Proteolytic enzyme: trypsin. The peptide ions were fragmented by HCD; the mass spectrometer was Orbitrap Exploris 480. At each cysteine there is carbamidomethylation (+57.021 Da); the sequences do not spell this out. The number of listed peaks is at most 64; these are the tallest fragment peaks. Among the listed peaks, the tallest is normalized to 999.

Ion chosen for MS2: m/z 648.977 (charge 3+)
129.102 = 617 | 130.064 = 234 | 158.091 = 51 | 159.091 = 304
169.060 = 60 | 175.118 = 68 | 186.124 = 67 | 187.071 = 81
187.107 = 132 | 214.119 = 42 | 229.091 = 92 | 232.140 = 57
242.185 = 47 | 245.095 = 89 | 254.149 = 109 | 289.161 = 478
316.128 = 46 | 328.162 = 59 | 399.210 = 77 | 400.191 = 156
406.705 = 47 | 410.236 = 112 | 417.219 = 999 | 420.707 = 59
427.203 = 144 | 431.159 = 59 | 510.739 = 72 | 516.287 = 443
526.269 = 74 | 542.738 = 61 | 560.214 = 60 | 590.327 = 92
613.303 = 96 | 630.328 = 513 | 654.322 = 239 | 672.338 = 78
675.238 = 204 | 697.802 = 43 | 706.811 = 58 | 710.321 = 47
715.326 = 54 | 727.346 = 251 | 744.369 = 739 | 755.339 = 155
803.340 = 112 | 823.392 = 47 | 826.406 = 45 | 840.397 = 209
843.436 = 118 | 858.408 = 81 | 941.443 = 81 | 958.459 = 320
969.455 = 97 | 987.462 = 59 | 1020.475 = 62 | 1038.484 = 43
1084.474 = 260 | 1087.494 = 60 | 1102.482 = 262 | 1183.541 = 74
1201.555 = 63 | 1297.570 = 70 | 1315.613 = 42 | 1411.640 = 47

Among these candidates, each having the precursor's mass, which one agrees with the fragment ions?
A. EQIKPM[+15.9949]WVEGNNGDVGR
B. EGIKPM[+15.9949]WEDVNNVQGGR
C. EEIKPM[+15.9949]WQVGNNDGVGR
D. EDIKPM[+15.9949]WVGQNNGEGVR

B: EGIKPM[+15.9949]WEDVNNVQGGR. Matched ions (b and y): 2 for A, 19 for B, 4 for C and 1 for D.

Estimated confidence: 99%
Explained peaks: 417.219 (y4) | 744.369 (y7) | 630.328 (y6) | 289.161 (y3) | 516.287 (y5) | 958.459 (y9) | 159.091 (imm. W) | 1102.482 (b9) | 1084.474 (b9-H2O) | 727.346 (y7-NH3) | 654.322 (b6-H2O) | 840.397 (b7-H2O) | 675.238 (internal PM[+15.9949]WED) | 400.191 (y4-NH3) | 843.436 (y8) | 410.236 (b4-H2O) | 254.149 (b5-H2O++) | 969.455 (b8-H2O) | 613.303 (y6-NH3) | 229.091 (internal NN) | 245.095 (internal PM[+15.9949]) | 941.443 (y9-NH3) | 187.071 (b2) | 858.408 (b7) | 672.338 (b6) | 399.210 (y4-H2O) | 1183.541 (b10-H2O) | 1297.570 (b11-H2O) | 175.118 (y1) | 186.124 (internal VN-CO) | 1201.555 (b10) | 542.738 (b9-H2O++) | 169.060 (b2-H2O) | 560.214 (internal PM[+15.9949]WE) | 1087.494 (y10) | 328.162 (b6-NH3++) | 987.462 (b8) | 420.707 (b7-H2O++) | 706.811 (b12-NH3++) | 232.140 (y2) | 715.326 (b12++) | 158.091 (y1-NH3) | 242.185 (internal IK) | 1411.640 (b12-H2O) | 823.392 (y14++) | 316.128 (internal WE) | 826.406 (y8-NH3) | 1038.484 (b9-CH4SO) | 214.119 (internal VN) | 1315.613 (b11)